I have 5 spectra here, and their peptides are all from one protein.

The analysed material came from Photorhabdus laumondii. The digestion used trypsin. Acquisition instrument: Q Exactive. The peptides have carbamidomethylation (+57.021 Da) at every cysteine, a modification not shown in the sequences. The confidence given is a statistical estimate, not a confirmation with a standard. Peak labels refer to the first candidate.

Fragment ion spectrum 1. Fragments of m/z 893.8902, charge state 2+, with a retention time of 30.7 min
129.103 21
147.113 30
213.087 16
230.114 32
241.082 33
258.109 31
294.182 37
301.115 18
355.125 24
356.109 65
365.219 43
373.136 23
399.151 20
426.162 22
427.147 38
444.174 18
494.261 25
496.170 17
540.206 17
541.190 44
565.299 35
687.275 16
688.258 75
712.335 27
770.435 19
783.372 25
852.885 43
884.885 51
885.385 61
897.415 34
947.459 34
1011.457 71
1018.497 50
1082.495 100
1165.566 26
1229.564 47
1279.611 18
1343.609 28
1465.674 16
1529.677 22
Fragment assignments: 129.103 -> y1-H2O | 147.113 -> y1 | 230.114 -> a2 | 241.082 -> b2-NH3 | 258.109 -> b2 | 294.182 -> y2 | 301.115 -> int. DAN | 355.125 -> b3-H2O | 356.109 -> b3-NH3 | 365.219 -> y3 | 373.136 -> b3 | 426.162 -> b4-H2O | 427.147 -> b4-NH3 | 444.174 -> b4 | 494.261 -> y4 | 540.206 -> b5-H2O | 541.190 -> b5-NH3 | 565.299 -> y5 | 687.275 -> b6-H2O | 688.258 -> b6-NH3 | 712.335 -> y6 | 783.372 -> y7 | 884.885 -> prec-H2O++ | 885.385 -> prec-NH3++ | 897.415 -> y8 | 947.459 -> y9-CH4SO | 1011.457 -> y9 | 1018.497 -> y10-CH4SO | 1082.495 -> y10 | 1165.566 -> y11-CH4SO | 1229.564 -> y11 | 1279.611 -> y12-CH4SO | 1343.609 -> y12 | 1465.674 -> y14-CH4SO | 1529.677 -> y14
Peptide: QEDANFANNAM[+15.9949]AEAFK (confidence 99%)

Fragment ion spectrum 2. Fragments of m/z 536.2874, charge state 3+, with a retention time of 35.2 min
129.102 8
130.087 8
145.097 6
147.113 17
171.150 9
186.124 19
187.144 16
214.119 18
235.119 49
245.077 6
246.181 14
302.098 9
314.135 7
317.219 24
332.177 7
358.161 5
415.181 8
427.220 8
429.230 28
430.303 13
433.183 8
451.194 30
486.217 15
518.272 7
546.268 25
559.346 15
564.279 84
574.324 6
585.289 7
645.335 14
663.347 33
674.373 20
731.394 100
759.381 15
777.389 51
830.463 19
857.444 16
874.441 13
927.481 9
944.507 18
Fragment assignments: 129.102 -> y1-H2O | 130.087 -> y1-NH3 | 147.113 -> y1 | 186.124 -> int. VN-CO | 214.119 -> int. VN | 235.119 -> b2 | 245.077 -> int. DE | 246.181 -> y2 | 302.098 -> int. GDE | 314.135 -> int. PSE | 317.219 -> y3 | 332.177 -> b6++ | 358.161 -> int. DEI | 415.181 -> int. GDEI | 427.220 -> int. PSEI | 429.230 -> int. SEIV | 430.303 -> y4 | 433.183 -> b4-H2O | 451.194 -> b4 | 546.268 -> b5-H2O | 559.346 -> y5 | 564.279 -> b5 | 645.335 -> b6-H2O | 663.347 -> b6 | 674.373 -> y6 | 731.394 -> y7 | 759.381 -> b7-H2O | 777.389 -> b7 | 830.463 -> y8 | 927.481 -> y9-NH3 | 944.507 -> y9
Peptide: HPSEIVNVGDEIAVK (confidence 99%)

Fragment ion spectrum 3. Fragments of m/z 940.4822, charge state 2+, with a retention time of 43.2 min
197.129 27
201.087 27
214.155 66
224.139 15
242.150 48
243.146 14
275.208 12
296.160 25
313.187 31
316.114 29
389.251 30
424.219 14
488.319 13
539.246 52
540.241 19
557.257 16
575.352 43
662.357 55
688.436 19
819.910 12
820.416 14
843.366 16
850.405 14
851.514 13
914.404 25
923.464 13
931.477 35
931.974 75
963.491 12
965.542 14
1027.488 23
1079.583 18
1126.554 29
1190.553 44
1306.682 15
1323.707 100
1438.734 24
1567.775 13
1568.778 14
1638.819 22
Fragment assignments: 201.087 -> int. AE | 214.155 -> a2 | 224.139 -> b2-H2O | 242.150 -> b2 | 243.146 -> int. NK | 275.208 -> y2 | 296.160 -> b3-NH3 | 313.187 -> b3 | 316.114 -> int. AED | 389.251 -> y3 | 424.219 -> b4-H2O | 488.319 -> y4 | 539.246 -> b5-H2O | 540.241 -> b5-H2O M+1 | 557.257 -> b5 | 575.352 -> y5 | 662.357 -> y11++ | 688.436 -> y6 | 819.910 -> y14++ | 820.416 -> y14++ M+1 | 931.477 -> prec-H2O++ | 931.974 -> prec-NH3++ | 965.542 -> y8 | 1079.583 -> y9 | 1306.682 -> y11-NH3 | 1323.707 -> y11 | 1438.734 -> y12 | 1567.775 -> y13 | 1568.778 -> y13 M+1 | 1638.819 -> y14
Peptide: QLAEDPFNNYLSVNKK (confidence 99%)
Another precursor seems to contribute: YDANNIYLAAM[+15.9949]YGETR [z=2] - 843.366 -> y7 | 914.404 -> y8 | 1027.488 -> y9 | 1190.553 -> y10

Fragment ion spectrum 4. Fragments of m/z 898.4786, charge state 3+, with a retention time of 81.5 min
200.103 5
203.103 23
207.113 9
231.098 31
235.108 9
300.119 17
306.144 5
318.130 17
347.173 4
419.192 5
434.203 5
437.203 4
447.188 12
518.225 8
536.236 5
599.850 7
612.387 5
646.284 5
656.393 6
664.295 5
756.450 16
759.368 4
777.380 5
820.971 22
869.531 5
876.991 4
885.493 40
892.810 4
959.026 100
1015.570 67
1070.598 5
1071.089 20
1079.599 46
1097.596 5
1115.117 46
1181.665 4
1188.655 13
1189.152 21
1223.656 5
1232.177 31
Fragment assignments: 200.103 -> int. AQ | 203.103 -> a2 | 207.113 -> int. SF-CO | 231.098 -> b2 | 235.108 -> int. SF | 300.119 -> b3-H2O | 306.144 -> int. SFA | 318.130 -> b3 | 347.173 -> int. FAQ | 434.203 -> int. SFAQ | 447.188 -> b4-H2O | 518.225 -> b5-H2O | 536.236 -> b5 | 599.850 -> y11++ | 612.387 -> y6 | 646.284 -> b6-H2O | 656.393 -> y12++ | 664.295 -> b6 | 756.450 -> y14++ | 759.368 -> b7-H2O | 777.380 -> b7 | 820.971 -> y15++ | 869.531 -> y8 | 885.493 -> y16++ | 892.810 -> prec-NH3+++ | 959.026 -> y17++ | 1015.570 -> y18++ | 1070.598 -> y19-H2O++ | 1071.089 -> y19-NH3++ | 1079.599 -> y19++ | 1115.117 -> y20++ | 1181.665 -> y11-NH3 | 1188.655 -> y21++ | 1189.152 -> y21++ M+1 | 1223.656 -> y22-NH3++ | 1232.177 -> y22++
Peptide: TESFAQLFEESLLSIETRPGAIVR (confidence 99%)

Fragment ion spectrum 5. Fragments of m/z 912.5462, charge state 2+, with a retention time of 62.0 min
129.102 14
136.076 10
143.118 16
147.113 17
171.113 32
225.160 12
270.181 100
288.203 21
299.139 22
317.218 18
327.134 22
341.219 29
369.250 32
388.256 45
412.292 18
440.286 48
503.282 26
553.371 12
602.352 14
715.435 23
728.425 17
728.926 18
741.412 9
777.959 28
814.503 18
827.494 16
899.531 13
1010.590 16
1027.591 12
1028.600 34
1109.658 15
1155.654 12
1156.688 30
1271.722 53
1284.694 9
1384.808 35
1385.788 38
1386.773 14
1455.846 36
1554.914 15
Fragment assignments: 129.102 -> y1-H2O | 143.118 -> a2 | 147.113 -> y1 | 171.113 -> b2 | 270.181 -> b3 | 317.218 -> y3 | 369.250 -> b4 | 388.256 -> y4 | 412.292 -> a5 | 440.286 -> b5 | 503.282 -> y5 | 553.371 -> b6 | 602.352 -> y6 | 715.435 -> y7 | 728.425 -> y14++ | 728.926 -> y14++ M+1 | 777.959 -> y15++ | 814.503 -> y8 | 827.494 -> y16++ | 1010.590 -> b10 | 1028.600 -> y10 | 1109.658 -> b11 | 1156.688 -> y11 | 1271.722 -> y12 | 1384.808 -> y13 | 1385.788 -> y13 M+1 | 1386.773 -> y13 M+2 | 1455.846 -> y14 | 1554.914 -> y15
Peptide: GIVVAIDKDVVLVDAGLK (confidence 99%)

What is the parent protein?
30S ribosomal protein S1 (rpsA, A0A6L9JGS6).

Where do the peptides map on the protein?
TESFAQLFEESLLSIETRPGAIVR (2-25), GIVVAIDKDVVLVDAGLK (26-43), HPSEIVNVGDEIAVK (230-244), QLAEDPFNNYLSVNKK (435-450), QEDANFANNAMAEAFK (537-552).

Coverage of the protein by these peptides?
Coverage = 89/557 residues = 16%.